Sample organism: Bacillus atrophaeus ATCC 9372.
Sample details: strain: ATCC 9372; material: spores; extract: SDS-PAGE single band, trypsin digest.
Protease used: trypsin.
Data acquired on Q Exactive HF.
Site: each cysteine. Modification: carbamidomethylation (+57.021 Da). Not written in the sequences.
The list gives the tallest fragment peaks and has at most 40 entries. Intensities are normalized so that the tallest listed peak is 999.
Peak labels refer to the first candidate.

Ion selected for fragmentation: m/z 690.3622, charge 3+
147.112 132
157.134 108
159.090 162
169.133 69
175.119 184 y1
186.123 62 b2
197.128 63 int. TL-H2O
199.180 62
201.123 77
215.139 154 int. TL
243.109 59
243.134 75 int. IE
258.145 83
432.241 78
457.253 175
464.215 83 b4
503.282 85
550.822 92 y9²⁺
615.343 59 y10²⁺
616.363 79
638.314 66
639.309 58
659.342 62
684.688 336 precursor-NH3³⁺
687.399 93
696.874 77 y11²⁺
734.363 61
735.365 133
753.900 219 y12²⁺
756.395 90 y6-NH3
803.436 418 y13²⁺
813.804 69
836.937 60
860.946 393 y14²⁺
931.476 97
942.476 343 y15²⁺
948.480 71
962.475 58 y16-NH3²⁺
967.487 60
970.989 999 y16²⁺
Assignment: KGYDVNYETLIEEIARR, probability 99%
Formula: C91H145N25O30; Calculated monoisotopic mass: 2068.0589 Da; Mass error: +2.8 ppm; Explained intensity: 65%; Cleavages seen: 9 of 16; Species: Bacillus atrophaeus; Observed mass: 2068.065 Da; Stretches of unproven order: T9-R16